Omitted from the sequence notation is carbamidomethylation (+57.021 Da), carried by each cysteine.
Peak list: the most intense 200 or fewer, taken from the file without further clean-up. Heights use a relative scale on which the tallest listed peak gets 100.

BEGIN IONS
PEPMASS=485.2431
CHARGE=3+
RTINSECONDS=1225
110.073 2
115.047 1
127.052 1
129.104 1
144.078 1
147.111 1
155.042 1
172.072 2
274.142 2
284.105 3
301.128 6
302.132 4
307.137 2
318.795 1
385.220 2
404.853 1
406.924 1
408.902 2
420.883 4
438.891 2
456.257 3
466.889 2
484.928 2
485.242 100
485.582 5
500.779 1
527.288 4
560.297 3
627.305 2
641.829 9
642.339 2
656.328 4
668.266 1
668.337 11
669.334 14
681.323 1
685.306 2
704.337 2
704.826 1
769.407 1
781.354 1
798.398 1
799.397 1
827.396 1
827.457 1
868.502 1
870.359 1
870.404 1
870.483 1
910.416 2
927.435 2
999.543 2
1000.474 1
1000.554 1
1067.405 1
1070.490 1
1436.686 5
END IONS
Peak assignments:
y1 +K 147.111
y3 +TH 385.220
y4 +A 456.257
y5 +A 527.288
y6 +E 656.328
y7 +L 769.407
y8 +V 868.502
y10++ +NH 560.297
y11++ +Y 641.829
b2 +GN 172.072
b6 685.306
b7 +L 798.398
b8 +E 927.435
y1-H2O 129.104
b2-NH3 155.042
b6-NH3 668.266
b7-NH3 781.354
b8-NH3 910.416
a2 144.078
a3 307.137
precursor+++ 485.242
Imm-H 110.073
Possible peptides: {"GNYNHVLEAATHK": "near certain"}
Modifications: none; Molecular formula: C63H96N20O20; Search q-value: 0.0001; Protein's organism: Actinidia chinensis

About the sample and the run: Organism of origin: Actinidia chinensis. Experimental condition: material: extracellular vesicles from pollen; treatment: germinated pollen; medium: germination medium (10% sucrose, boric acid, calcium nitrate). The peptides come from proteins digested with trypsin. MS instrument: TripleTOF 6600.